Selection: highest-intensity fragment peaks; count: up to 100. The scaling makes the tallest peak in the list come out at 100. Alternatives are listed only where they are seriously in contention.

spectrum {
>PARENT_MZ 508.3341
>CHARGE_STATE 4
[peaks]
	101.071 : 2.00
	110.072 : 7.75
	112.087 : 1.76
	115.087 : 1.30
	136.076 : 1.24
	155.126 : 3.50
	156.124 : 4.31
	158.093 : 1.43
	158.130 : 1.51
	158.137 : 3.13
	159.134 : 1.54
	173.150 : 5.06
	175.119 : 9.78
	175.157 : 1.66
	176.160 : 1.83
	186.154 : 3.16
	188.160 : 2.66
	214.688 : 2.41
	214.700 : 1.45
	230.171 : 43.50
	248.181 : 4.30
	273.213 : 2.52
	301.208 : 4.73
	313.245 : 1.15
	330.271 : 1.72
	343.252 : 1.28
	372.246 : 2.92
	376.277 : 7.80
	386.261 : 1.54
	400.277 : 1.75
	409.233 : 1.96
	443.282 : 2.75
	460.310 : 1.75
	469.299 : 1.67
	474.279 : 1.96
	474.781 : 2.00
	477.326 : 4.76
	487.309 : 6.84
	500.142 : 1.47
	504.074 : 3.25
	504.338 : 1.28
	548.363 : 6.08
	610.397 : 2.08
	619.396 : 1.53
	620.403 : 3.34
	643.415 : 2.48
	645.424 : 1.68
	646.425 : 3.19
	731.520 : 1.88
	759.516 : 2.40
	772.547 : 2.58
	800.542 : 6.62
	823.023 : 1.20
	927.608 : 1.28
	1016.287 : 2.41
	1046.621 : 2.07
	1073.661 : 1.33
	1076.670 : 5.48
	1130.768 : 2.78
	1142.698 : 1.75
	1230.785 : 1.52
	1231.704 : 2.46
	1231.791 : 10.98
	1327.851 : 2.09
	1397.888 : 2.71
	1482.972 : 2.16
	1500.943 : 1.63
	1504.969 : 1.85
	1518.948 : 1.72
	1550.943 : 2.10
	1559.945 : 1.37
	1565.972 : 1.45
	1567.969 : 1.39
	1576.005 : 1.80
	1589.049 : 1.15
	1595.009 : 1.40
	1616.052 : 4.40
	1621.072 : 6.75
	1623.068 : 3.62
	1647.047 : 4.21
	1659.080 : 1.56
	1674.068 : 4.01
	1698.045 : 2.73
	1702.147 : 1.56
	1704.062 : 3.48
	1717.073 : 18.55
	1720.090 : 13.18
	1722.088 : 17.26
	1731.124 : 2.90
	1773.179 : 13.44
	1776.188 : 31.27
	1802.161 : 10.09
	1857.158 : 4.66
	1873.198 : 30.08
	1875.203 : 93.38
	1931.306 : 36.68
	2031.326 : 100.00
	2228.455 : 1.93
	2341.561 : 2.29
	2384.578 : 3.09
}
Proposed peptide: [TMT6plex]-AAAK[TMT6plex]PK[Succinyl]K[TMT6plex]ATK[TMT6plex]
Confidence: toss-up
Other contenders: none close
Fragment matches:
376.277 y1
477.326 y2
548.363 y3
1230.785 y6
1659.080 y8
301.208 b1
372.246 b2
443.282 b3
800.542 b4
1482.972 b7
273.213 a1
772.547 a4
504.074 precursor-NH3^4
230.171 tag ion

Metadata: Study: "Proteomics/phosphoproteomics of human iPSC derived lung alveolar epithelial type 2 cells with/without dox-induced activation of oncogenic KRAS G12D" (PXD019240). Material from Homo sapiens was analysed. Sample conditions: strain: iPSC line with NKX2-1 GFP and SFTPC tdTomato reporters; material: iPSC-derived alveolar epithelial type 2 cells; genotype: doxycycline-inducible KRAS G12D in AAVS1; extract: whole proteome; tmt mix: doxycycline vs vehicle. The proteins underwent trypsin digestion. Acquisition was done on Q Exactive HF-X. Processing: isotope clusters collapsed and converted to charge 1; other peaks left as measured.